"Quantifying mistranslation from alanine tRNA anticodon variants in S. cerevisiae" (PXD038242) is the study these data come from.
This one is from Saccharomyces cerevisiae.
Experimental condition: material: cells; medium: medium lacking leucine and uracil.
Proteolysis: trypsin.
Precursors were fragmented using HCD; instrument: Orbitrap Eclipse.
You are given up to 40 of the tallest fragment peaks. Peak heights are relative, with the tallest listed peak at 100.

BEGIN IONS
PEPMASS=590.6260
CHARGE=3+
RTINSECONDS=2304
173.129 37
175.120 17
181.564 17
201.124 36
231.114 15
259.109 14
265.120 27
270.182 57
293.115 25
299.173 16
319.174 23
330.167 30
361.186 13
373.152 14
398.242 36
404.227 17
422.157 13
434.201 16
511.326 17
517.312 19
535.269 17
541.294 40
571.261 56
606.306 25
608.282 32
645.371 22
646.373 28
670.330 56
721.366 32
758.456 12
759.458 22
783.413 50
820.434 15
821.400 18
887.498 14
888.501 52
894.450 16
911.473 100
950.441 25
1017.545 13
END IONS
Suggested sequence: HDAK[Acetyl]NIVESQALSC[Carbamidomethyl]R [55%]; or [Acetyl]-HDAKNIVESQALSC[Carbamidomethyl]R [40%]
Observed mass: 1768.856 Da
Interpreted peaks (best match): 175.120 y1 | 361.186 b6 2+ | 535.269 y4 | 606.306 y5 | 608.282 b5 | 721.366 b6 | 820.434 b7 | 821.400 y7 | 950.441 y8
Further peaks fit a co-eluting peptide: YEELQITAGR, 2+, precursor 590.31. Ions: 293.115 b2 | 404.227 y4 | 422.157 b3 | 517.312 y5 | 645.371 y6 | 758.456 y7 | 887.498 y8